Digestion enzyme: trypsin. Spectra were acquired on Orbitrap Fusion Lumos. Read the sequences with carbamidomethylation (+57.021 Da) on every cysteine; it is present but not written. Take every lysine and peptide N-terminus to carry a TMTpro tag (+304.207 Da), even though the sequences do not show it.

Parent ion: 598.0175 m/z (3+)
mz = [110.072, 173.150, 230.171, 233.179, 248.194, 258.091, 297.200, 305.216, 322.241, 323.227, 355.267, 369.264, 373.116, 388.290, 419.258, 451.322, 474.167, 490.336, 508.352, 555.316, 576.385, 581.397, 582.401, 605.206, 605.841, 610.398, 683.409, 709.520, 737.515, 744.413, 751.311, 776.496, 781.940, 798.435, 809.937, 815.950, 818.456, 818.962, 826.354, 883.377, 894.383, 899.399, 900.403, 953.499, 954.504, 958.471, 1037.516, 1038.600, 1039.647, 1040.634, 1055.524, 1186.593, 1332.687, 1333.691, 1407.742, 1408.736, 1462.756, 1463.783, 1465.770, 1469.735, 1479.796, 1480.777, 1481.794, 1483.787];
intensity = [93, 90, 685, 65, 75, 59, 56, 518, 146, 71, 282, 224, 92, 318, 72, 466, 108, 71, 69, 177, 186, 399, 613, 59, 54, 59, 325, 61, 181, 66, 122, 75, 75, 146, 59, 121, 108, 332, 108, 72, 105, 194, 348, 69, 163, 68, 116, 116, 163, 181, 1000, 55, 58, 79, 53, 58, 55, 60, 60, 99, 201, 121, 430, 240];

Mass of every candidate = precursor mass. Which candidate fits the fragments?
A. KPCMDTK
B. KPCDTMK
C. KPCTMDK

B
Ion types: b and y; matched: 6 for A, 9 for B and 6 for C.

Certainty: 0.99
Fragment ions: 451.322 y1, 683.409 y3, 798.435 y4, 958.471 y5, 1055.524 y6, 737.515 b1, 369.264 b1++, 555.316 b4++, 605.841 b5++, 1037.516 y6-H2O, 709.520 a1, 373.116 PCD internal, 474.167 PCDT internal, 605.206 PCDTM internal, 305.216 whole tag